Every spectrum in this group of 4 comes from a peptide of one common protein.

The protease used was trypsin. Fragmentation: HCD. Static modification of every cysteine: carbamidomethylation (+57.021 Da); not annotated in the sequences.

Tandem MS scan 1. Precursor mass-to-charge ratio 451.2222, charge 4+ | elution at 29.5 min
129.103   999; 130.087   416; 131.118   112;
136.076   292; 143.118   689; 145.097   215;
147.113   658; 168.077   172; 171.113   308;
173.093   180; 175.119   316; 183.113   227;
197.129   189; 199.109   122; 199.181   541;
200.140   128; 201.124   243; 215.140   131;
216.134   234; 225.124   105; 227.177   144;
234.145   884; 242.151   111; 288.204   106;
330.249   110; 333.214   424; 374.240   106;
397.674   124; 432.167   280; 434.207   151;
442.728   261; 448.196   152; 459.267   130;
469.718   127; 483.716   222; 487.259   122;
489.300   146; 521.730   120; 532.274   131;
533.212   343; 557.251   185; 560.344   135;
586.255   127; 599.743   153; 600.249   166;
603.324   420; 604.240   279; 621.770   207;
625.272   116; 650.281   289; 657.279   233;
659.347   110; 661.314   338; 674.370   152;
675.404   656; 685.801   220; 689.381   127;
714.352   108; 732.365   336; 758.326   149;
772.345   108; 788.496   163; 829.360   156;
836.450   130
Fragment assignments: 147.113 [y1]; 234.145 [y2]; 333.214 [y3]; 489.300 [y5]; 560.344 [y6]; 689.381 [y7]; 836.450 [y8]; 487.259 [y9++]; 173.093 [b2]; 829.360 [b7]; 483.716 [b8++]; 557.251 [b9++]; 621.770 [b10++]; 657.279 [b11++]; 685.801 [b12++]; 129.103 [y1-H2O]; 130.087 [y1-NH3]; 216.134 [y2-H2O]; 145.097 [a2]; 432.167 [internal-CRD]; 533.212 [internal-TCRD]
Proposed peptide: ATCRDPQHFEAGVVSK
Posterior probability: 99%

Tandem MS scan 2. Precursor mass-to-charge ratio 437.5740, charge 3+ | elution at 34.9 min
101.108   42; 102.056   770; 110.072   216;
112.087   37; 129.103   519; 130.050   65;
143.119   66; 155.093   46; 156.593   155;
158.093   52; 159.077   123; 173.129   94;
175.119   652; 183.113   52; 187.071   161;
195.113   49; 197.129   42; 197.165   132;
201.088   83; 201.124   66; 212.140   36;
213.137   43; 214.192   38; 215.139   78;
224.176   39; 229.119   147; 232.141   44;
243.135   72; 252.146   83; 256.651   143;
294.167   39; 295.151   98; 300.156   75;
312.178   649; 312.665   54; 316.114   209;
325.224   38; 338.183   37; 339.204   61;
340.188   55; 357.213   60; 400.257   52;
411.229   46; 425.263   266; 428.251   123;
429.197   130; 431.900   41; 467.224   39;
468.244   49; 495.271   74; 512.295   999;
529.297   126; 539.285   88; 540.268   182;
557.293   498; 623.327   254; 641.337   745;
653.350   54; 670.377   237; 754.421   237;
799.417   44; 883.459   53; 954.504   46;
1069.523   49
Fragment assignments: 175.119 [y1]; 312.178 [y2]; 156.593 [y2++]; 425.263 [y3]; 213.137 [y3++]; 512.295 [y4]; 256.651 [y4++]; 641.337 [y5]; 754.421 [y6]; 883.459 [y7]; 954.504 [y8]; 1069.523 [y9]; 357.213 [b3]; 428.251 [b4]; 557.293 [b5]; 670.377 [b6]; 799.417 [b7]; 158.093 [y1-NH3]; 294.167 [y2-H2O]; 295.151 [y2-NH3]; 495.271 [y4-NH3]; 623.327 [y5-H2O]; 224.176 [b2-H2O]; 339.204 [b3-H2O]; 340.188 [b3-NH3]; 411.229 [b4-NH3]; 539.285 [b5-H2O]; 540.268 [b5-NH3]; 653.350 [b6-NH3]; 101.108 [a1]; 214.192 [a2]; 400.257 [a4]; 529.297 [a5]; 431.900 [parent-NH3+++]; 159.077 [internal-DA-CO]; 173.129 [internal-SI-CO]; 183.113 [internal-SI-H2O]; 187.071 [internal-DA]; 201.088 [internal-AE]; 201.124 [internal-SI]; 215.139 [internal-EI-CO]; 229.119 [internal-LD]; 243.135 [internal-EI]; 300.156 [internal-LDA]; 316.114 [internal-DAE]; 338.183 [internal-SIH]; 429.197 [internal-LDAE]; 467.224 [internal-ESIH]; 102.056 [imm. E]; 110.072 [imm. H]; 112.087 [imm. R-NH3]
Proposed peptide: KLDAEIESIHR
Posterior probability: 99%

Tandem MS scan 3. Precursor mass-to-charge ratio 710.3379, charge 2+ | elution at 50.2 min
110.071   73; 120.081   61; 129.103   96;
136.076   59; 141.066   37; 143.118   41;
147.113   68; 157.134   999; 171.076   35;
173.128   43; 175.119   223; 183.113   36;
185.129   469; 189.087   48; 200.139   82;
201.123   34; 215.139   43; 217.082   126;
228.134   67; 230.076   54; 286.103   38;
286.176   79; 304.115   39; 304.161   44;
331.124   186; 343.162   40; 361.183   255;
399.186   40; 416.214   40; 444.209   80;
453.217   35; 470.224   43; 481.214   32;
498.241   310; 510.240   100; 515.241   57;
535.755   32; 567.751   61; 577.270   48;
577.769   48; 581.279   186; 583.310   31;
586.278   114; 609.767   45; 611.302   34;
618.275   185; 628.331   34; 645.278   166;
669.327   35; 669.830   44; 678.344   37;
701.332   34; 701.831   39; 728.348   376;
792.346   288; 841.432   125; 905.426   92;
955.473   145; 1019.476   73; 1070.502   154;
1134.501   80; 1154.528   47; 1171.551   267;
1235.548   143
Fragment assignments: 175.119 [y1]; 304.161 [y2]; 361.183 [y3]; 498.241 [y4]; 645.278 [y5]; 792.346 [y6]; 905.426 [y7]; 453.217 [y7++]; 1019.476 [y8]; 510.240 [y8++]; 1134.501 [y9]; 567.751 [y9++]; 1235.548 [y10]; 618.275 [y10++]; 185.129 [b2]; 286.176 [b3]; 515.241 [b5]; 628.331 [b6]; 481.214 [y4-NH3]; 581.279 [y5-CH4SO]; 728.348 [y6-CH4SO]; 841.432 [y7-CH4SO]; 444.209 [y7-H2O++]; 955.473 [y8-CH4SO]; 1070.502 [y9-CH4SO]; 535.755 [y9-CH4SO++]; 1171.551 [y10-CH4SO]; 586.278 [y10-CH4SO++]; 609.767 [y10-NH3++]; 611.302 [b6-NH3]; 157.134 [a2]; 701.332 [parent-H2O++]; 701.831 [parent-NH3++]; 189.087 [internal-TD-CO]; 200.139 [internal-NL-CO]; 215.139 [internal-IT]; 217.082 [internal-TD]; 228.134 [internal-NL]; 230.076 [internal-DN]; 331.124 [internal-TDN]; 343.162 [internal-DNL]; 110.071 [imm. H]; 120.081 [imm. F]
Proposed peptide: AITDNLFM[+15.9949]HGER
Posterior probability: 99%

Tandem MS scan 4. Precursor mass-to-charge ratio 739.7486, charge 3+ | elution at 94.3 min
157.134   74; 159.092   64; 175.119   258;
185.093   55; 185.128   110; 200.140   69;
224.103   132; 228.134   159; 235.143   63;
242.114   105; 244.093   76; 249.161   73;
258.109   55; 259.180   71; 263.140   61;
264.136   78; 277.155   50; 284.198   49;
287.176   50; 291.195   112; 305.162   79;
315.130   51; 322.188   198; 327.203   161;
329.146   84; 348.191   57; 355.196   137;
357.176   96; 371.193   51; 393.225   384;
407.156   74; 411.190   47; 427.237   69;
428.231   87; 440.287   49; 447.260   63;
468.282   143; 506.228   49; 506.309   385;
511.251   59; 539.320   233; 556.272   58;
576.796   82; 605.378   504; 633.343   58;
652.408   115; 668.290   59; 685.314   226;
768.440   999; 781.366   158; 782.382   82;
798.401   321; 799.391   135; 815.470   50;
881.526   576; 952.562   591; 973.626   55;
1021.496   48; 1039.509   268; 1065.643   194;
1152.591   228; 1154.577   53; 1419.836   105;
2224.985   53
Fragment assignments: 175.119 [y1]; 322.188 [y2]; 393.225 [y3]; 506.309 [y4]; 605.378 [y5]; 768.440 [y6]; 881.526 [y7]; 952.562 [y8]; 1065.643 [y9]; 1419.836 [y13]; 228.134 [b2]; 357.176 [b3]; 556.272 [b5]; 685.314 [b6]; 798.401 [b7]; 1039.509 [b10]; 1152.591 [b11]; 305.162 [y2-NH3]; 411.190 [b4-NH3]; 668.290 [b6-NH3]; 781.366 [b7-NH3]; 1021.496 [b10-H2O]; 200.140 [a2]; 157.134 [internal-LA-CO]; 185.093 [internal-PS]; 185.128 [internal-LA]; 224.103 [internal-PSG-H2O]; 235.143 [internal-YV-CO]; 242.114 [internal-PSG]; 244.093 [internal-NE]; 249.161 [internal-LY-CO]; 258.109 [internal-QE]; 263.140 [internal-YV]; 277.155 [internal-LY]; 284.198 [internal-GLL]; 315.130 [internal-NEA]; 329.146 [internal-EAQ]; 348.191 [internal-ALY]; 355.196 [internal-IPSG]; 371.193 [internal-QEI]; 447.260 [internal-ALYV]; 468.282 [internal-PSGLL]; 539.320 [internal-PSGLLA]
Proposed peptide: LNEAQEIPSGLLALYVLAFR
Posterior probability: 99%

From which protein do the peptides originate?
Transcobalamin 1 (TCN1, A0A0B4UD87, Leucoraja erinaceus).

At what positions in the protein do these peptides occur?
LNEAQEIPSGLLALYVLAFR (79-98), ATCRDPQHFEAGVVSK (99-114), KLDAEIESIHR (123-133), AITDNLFMHGER (169-180).

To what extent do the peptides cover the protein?
14% of the sequence (59 out of 417 residues).